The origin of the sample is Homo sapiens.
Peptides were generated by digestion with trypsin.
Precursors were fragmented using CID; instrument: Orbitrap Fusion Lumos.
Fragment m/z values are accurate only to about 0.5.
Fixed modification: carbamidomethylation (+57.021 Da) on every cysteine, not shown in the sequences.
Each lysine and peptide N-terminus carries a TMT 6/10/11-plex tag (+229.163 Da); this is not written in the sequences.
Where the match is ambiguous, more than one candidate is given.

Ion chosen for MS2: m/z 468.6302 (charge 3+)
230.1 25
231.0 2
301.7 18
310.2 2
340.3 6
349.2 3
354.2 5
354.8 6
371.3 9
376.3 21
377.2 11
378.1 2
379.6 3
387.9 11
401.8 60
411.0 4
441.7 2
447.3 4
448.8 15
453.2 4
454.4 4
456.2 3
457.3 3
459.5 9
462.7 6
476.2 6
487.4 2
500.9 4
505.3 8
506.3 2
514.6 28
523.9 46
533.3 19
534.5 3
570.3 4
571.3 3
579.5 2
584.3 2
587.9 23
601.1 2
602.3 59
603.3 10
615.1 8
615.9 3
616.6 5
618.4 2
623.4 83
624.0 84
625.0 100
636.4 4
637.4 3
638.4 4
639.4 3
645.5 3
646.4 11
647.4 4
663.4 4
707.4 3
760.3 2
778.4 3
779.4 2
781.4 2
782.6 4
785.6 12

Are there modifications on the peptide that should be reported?
None to report.

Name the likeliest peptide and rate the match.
{"FVGLRPEK": "very strong, 99%"}

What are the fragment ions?
401.8 (b5 2+) | 602.3 (y3) | 514.6 (y7 2+ or b7 2+) | 376.3 (y1) | 533.3 (b3) | 301.7 (y3 2+) | 646.4 (b4) | 603.3 (y3 iso1) | 505.3 (y2 or a3) | 476.2 (b2) | 647.4 (b4 iso1) | 534.5 (b3 iso1) | 349.2 (a1) | 584.3 (y3-H2O)

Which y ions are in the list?
y1 and y3.

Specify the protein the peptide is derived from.
Macrophage mannose receptor 1 (MRC1, P22897), residues 554 to 561.

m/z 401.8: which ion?
You are looking at b5 2+ at m/z 401.8, which corresponds to the first 5 residues (FVGLR), charge 2+.

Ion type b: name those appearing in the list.
b2, b3, b4 and b5.